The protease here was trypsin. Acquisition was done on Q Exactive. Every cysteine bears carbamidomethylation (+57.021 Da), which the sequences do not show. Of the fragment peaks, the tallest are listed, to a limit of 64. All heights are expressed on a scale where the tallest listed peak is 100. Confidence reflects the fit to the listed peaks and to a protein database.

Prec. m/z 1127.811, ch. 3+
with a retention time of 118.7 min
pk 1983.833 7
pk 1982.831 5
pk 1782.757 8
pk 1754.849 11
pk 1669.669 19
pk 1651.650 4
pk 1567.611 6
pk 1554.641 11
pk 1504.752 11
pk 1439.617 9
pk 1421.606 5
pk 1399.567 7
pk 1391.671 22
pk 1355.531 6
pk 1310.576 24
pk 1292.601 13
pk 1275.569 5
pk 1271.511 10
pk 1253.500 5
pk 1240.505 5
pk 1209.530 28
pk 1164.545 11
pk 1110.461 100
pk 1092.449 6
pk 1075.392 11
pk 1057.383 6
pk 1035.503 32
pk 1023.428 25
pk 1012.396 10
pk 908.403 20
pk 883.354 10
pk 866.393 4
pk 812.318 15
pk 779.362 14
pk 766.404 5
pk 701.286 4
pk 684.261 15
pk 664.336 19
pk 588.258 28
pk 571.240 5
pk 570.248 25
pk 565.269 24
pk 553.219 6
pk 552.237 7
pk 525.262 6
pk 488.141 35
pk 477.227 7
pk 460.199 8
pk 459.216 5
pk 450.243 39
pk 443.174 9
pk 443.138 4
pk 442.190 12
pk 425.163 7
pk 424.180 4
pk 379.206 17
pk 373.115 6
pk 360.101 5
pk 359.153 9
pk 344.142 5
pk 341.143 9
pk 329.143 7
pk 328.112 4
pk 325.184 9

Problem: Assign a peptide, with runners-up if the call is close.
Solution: QTETQPCDDPVQAELDDETVSDEDVDAGFR
Confidence in the match: confident, 99%
Alternatives: -

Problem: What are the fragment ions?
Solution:
int(PVQ) 325.184
int(DDP) 328.112
int(QAE) 329.143
b3-H2O 341.143
int(LDD) 344.142
b3 359.153
int(DDE) 360.101
int(PCD) 373.115
y3 379.206
b4-H2O 442.190
b4-NH3 443.174
y4 450.243
b4 460.199
int(PCDD) 488.141
int(PVQAE) 525.262
y5 565.269
b5-H2O 570.248
b5 588.258
y6 664.336
int(PCDDPV) 684.261
y7 779.362
y8 908.403
y9 1023.428
b9-H2O 1057.383
b9 1075.392
y10-H2O 1092.449
y10 1110.461
y11 1209.530
b11-H2O 1253.500
b11 1271.511
y12 1310.576
b12 1399.567
y13-H2O 1421.606
y13 1439.617
y14 1554.641
y15-H2O 1651.650
y15 1669.669
y16 1782.757
y18 1982.831
y18 iso1 1983.833

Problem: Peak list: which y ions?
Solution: y3, y4, y5, y6, y7, y8, y9, y10, y11, y12, y13, y14, y15, y16 and y18.